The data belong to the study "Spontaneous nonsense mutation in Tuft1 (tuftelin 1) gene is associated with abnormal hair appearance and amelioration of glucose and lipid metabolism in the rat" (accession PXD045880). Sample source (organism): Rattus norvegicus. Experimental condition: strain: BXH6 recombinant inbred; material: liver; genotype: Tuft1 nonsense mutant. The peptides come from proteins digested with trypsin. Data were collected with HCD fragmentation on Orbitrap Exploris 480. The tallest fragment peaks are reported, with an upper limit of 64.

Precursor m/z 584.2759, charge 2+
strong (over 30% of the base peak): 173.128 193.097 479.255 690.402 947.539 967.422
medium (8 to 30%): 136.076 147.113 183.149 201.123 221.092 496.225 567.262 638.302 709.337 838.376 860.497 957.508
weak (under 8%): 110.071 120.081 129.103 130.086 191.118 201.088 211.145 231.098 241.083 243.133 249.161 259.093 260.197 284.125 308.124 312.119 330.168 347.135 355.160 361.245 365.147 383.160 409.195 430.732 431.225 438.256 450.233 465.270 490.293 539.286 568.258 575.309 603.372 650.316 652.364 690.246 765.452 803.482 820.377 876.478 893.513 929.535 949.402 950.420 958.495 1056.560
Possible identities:
1. SIEEAAASC(+45.99)IK (99%)
Molecular formula: C47H82N12O18S2; Calculated mass: 1166.5311 Da; Precursor error: +5.2 ppm; Matched intensity: 44%; Bonds covered: 9 of 10; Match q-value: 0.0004; From protein: Acetyl-coenzyme A thioesterase (Acot12, Q99NB7); Residues: 532-542; Species: Rattus norvegicus; Precursor neutral mass: 1166.537 Da; Residues the ladder does not order: S1-I2
Identified fragments: 129.103 is y1-18 | 130.086 is y1-17 | 147.113 is y1 | 173.128 is a2 | 201.088 is EA internal | 201.123 is b2 | 231.098 is EE-28 internal | 241.083 is EE-18 internal | 243.133 is IE internal | 259.093 is EE internal | 260.197 is y2 | 330.168 is b3 | 409.195 is y3 | 496.225 is y4 | 567.262 is y5 | 638.302 is y6 | 709.337 is y7 | 820.377 is y8-18 | 838.376 is y8 | 967.422 is y9
Looks chimeric with: GYSGISLETLK/2 at m/z 584.32, with 221.092 is b2 | 308.124 is b3 | 361.245 is y3 | 365.147 is b4 | 603.372 is y5 | 690.402 is y6 | 803.482 is y7 | 947.539 is y9